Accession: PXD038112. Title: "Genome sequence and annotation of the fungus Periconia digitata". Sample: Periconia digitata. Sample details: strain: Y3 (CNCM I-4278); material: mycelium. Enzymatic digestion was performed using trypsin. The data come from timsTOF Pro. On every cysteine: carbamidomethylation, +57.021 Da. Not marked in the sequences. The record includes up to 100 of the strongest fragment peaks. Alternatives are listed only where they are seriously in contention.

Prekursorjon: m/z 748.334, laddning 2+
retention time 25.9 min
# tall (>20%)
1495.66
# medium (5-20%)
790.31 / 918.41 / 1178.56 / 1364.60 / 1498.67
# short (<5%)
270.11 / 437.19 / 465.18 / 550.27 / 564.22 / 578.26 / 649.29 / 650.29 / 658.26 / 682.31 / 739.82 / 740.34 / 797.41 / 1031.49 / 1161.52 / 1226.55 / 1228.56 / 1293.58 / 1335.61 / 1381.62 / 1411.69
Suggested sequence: MADFIKPEYMHN
Confidence: secure, 99%
Competing matches: n/a
Modifications: none
Formula: C67H98N16O19S2
Theoretical neutral mass: 1494.6636 Da
Matched intensity: 80%
Backbone bonds with an ion: 8 of 11
Protein's organism: Periconia digitata
Precursor neutral mass: 1494.653 Da
Specificity: one end was not made by the enzyme
Explained peaks: b4 = 465.18; a5 = 550.27; y4 = 564.22; b5 = 578.26; int. PEYMH = 658.26; b11^2 = 682.31; precursor-NH3^2 = 739.82; y6 = 790.31; y7 = 918.41; y8 = 1031.49; y9 = 1178.56; b10 = 1226.55; y10 = 1293.58; precursor = 1495.66